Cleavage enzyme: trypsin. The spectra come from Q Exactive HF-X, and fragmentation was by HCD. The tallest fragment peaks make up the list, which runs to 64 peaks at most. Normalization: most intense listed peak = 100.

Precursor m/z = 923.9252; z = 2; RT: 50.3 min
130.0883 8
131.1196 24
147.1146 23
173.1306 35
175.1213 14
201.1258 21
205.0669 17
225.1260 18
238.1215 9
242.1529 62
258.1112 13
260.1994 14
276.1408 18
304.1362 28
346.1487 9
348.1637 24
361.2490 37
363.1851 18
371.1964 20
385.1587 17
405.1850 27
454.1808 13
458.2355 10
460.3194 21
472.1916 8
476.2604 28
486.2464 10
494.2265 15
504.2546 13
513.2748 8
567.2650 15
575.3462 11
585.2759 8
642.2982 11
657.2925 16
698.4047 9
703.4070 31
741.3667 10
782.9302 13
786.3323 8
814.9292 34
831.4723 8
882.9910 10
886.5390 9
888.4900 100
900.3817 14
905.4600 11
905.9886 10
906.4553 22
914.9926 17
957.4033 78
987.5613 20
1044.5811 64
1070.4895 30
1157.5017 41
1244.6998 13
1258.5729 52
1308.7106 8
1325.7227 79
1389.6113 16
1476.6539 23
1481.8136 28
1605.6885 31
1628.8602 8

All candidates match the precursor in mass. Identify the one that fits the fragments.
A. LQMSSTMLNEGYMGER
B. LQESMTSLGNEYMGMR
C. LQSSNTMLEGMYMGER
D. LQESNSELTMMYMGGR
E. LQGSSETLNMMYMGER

Option B: LQESMTSLGNEYMGMR.

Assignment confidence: near certain
Labelled peaks: 175.1213 is y1+, 225.1260 is b2-NH3+, 242.1529 is b2+, 363.1851 is y3+, 371.1964 is b3+, 494.2265 is y4+, 657.2925 is y5+, 786.3323 is y6+, 900.3817 is y7+, 957.4033 is y8+, 1070.4895 is y9+, 1258.5729 is y11+, 1389.6113 is y12+, 1476.6539 is y13+, 1605.6885 is y14+